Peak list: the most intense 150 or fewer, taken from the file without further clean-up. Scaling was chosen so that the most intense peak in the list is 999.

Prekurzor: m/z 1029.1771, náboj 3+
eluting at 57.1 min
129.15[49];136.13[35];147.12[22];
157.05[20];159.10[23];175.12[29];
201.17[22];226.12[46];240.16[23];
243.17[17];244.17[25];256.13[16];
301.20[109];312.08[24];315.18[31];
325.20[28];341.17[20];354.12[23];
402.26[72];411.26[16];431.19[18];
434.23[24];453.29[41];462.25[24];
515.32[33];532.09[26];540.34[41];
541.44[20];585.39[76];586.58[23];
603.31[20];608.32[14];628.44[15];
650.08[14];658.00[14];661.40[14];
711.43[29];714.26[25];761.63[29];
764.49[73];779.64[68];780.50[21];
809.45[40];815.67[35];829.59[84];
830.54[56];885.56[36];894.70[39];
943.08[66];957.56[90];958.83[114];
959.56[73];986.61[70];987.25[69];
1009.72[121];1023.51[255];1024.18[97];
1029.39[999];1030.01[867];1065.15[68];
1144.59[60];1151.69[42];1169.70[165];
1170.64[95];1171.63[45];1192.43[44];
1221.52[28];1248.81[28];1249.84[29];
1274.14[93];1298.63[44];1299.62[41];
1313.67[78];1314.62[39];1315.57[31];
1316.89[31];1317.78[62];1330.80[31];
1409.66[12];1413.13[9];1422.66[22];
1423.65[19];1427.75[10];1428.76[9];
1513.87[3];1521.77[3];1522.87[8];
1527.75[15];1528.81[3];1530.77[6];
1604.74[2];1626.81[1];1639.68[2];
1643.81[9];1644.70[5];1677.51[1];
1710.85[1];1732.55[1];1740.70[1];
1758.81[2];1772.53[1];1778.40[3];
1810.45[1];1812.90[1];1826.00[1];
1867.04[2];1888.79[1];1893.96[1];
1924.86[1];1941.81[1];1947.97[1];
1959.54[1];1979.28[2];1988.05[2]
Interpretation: KPQVSPGDVENYKDTEEPDQPFPSLLR (confidence 0.99)
Molecular formula: C136H209N35O47
Mass error: +1.8 ppm
Intensity explained: 30%
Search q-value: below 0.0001
Species: Mus musculus
Observed mass: 3084.509 Da
Assignments:
1023.51,parent-18^3+
1169.70,y10
958.83,b17^2+
1170.64,y10 M+1
957.56,y8
829.59,y7
585.39,y5
986.61,y26^3+
1065.15,b19^2+
779.64,b14^2+
830.54,y7 M+1
226.12,b2
1298.63,y11
453.29,b4
540.34,b5
809.45,b8
894.70,b16^2+
885.56,b16-18^2+
136.13,imm(Y)
175.12,y1
586.58,y5 M+1
354.12,b3
201.17,y3^2+
157.05,y1-18
541.44,b5 M+1
658.00,b12^2+
650.08,y11^2+
1409.66,y12-18
1427.75,y12
1428.76,y12 M+1
1643.81,y14
1644.70,y14 M+1

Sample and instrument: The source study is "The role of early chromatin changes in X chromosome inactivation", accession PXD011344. The specimen is from Mus musculus. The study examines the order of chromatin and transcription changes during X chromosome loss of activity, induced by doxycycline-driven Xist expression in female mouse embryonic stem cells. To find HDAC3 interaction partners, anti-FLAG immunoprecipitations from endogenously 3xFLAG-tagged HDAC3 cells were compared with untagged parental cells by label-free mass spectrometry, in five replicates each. Conditions of this sample: strain: TX1072 female embryonic stem cell line or derived clone; material: embryonic stem cell nuclear extract; extract: anti-FLAG immunoprecipitation, on-bead digest. Proteolysis: trypsin. Instrument used: Orbitrap Fusion. Fragmentation used: HCD. Fragment masses are of low resolution, good to about 0.5 m/z.